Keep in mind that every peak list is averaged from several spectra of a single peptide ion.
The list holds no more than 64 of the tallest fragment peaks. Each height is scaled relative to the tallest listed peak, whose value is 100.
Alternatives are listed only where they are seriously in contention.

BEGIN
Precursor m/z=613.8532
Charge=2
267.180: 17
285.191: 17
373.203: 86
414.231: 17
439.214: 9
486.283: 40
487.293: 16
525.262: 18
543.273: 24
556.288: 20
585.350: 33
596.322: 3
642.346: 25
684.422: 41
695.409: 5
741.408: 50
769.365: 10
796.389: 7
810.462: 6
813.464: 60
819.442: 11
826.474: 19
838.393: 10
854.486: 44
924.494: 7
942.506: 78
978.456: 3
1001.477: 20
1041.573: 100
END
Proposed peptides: {"GKVEEVVLPEK": "99%"}
Modifications: none
Molecular formula: C55H95N13O18
Intensity explained: 84%
Bonds covered: 7 of 10
Order not fixed by the main ion series: G1-K2, P9-K11
Explained peaks: 267.180 is b3-H2O; 285.191 is b3; 373.203 is y3; 414.231 is b4; 486.283 is y4; 487.293 is y4 isotope; 525.262 is b5-H2O; 543.273 is b5; 585.350 is y5; 642.346 is b6; 684.422 is y6; 741.408 is b7; 813.464 is y7; 854.486 is b8; 924.494 is y8-H2O; 942.506 is y8; 1041.573 is y9

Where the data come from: The origin of the sample is Zea mays. MS/MS fragmentation: CID.